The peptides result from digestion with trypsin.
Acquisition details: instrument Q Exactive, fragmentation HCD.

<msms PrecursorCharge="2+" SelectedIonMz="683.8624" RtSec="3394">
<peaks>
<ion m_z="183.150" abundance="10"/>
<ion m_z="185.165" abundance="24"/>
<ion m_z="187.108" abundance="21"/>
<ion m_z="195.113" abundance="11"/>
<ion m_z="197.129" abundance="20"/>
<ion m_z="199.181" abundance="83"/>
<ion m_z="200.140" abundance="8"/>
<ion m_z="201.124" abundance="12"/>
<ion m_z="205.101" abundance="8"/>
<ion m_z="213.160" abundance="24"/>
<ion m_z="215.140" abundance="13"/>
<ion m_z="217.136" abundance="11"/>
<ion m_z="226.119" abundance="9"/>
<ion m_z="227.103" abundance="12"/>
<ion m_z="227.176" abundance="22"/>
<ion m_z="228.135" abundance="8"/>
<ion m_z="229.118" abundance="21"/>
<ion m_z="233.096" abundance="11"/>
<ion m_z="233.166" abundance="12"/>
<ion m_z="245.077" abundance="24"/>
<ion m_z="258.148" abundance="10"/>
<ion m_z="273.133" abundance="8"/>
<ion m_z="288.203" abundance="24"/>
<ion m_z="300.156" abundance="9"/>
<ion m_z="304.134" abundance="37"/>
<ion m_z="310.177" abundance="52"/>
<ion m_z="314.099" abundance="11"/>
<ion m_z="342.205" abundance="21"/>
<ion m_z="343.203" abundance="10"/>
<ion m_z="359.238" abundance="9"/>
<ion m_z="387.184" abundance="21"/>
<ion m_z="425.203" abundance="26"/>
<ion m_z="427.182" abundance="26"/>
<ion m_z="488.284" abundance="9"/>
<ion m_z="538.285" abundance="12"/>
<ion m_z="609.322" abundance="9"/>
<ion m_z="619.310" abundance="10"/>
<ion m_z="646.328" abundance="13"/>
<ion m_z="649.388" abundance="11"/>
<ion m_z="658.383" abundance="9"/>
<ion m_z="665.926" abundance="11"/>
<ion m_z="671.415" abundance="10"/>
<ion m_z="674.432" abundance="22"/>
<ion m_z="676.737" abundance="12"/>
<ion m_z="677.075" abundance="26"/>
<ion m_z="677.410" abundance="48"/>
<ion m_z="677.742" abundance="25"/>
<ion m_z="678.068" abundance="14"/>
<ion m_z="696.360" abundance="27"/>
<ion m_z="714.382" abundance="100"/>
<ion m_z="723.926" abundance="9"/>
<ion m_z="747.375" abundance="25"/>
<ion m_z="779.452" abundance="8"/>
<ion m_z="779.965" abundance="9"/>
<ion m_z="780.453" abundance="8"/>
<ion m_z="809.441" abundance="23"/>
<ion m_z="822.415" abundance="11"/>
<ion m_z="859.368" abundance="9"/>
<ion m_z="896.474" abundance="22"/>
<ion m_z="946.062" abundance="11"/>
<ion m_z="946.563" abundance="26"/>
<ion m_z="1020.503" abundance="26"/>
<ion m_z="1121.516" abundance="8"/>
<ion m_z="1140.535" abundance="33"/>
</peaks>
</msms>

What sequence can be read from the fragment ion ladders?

The precursor appears at m/z 683.8624 with charge 2+; its neutral mass is 1365.710 Da.

y fragments, read from the C-terminus, starting with one water and one proton (19.018):
y2 310.177: +291.159 = perhaps K + Y (order unknown)
y3 425.203: +115.026 = D
y4 538.285: +113.082 = L/I
y5 609.322: +71.037 = A
y6 696.360: +87.038 = S
y7 809.441: +113.081 = L/I
y8 896.474: +87.033 = S
y10 1140.535: +244.061 = perhaps D + E (order unknown)
MH+ exceeds the last y ion by 226.18, corresponding to perhaps L/I + L/I

From a start of one proton (1.007), the b ions read from the N-terminal end:
b2 227.176: +226.169 = perhaps L/I + L/I
b3 342.205: +115.029 = D

Between the cleavages of b 342.205 and y 896.474, by the precursor mass: 129.05 = E

Combined: [gap 226.169]DESLSALD[gap 291.159]. These steps give only the mass of each gap. Leu and Ile weigh the same, so both are written L.

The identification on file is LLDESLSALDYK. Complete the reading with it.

LL weighs 226.168, for the gap of 226.169.
YK weighs 291.158, for the gap of 291.159.
Its calculated mass is 1365.703 Da, and the precursor gives 1365.710.

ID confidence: near certain
Ions assigned:
ion	m/z
a2	199.181
b2	227.176
int ALD	300.156
y2	310.177
b3	342.205
y3	425.203
y4	538.285
y5	609.322
y6	696.360
y7	809.441
y8	896.474
y10	1140.535